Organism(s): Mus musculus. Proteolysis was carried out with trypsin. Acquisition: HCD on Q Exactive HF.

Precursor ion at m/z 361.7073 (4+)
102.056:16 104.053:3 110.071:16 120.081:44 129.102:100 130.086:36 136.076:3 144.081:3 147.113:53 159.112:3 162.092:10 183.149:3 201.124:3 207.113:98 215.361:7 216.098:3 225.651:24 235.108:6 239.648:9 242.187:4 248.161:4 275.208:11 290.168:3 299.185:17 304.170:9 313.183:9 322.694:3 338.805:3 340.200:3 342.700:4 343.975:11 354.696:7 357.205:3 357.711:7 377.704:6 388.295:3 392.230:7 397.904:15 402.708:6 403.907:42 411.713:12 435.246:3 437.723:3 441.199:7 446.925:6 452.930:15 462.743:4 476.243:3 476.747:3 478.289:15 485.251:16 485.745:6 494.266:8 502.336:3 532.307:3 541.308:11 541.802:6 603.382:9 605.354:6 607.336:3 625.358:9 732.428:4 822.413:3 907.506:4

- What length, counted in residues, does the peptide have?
  Length: 12 residues.

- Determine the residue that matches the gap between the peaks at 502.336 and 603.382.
  The difference is 101.046, which corresponds to threonine (T), residue mass 101.048.

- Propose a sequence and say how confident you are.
  - SFARIHETNLKK 0.99

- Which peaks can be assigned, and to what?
  147.113 [y1], 275.208 [y2], 388.295 [y3], 502.336 [y4], 603.382 [y5], 732.428 [y6], 435.246 [y7(2+)], 605.354 [y10(2+)], 403.907 [y10(3+)], 452.930 [y11(3+)], 235.108 [b2], 129.102 [y1-H2O], 130.086 [y1-NH3], 357.711 [y6-H2O(2+)], 462.743 [b8-H2O(2+)], 207.113 [a2], 357.205 [p-H2O(4+)], 216.098 [int. TN], 242.187 [int. LK], 478.289 [int. ARIH], 102.056 [immonium E], 110.071 [immonium H], 120.081 [immonium F]

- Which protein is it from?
  Aconitate hydratase, mitochondrial (Aco2, Q99KI0), residues 690 to 701.

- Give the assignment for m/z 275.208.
  The peak at m/z 275.208 belongs to y2, i.e. the last 2 residues (KK), charge 1+.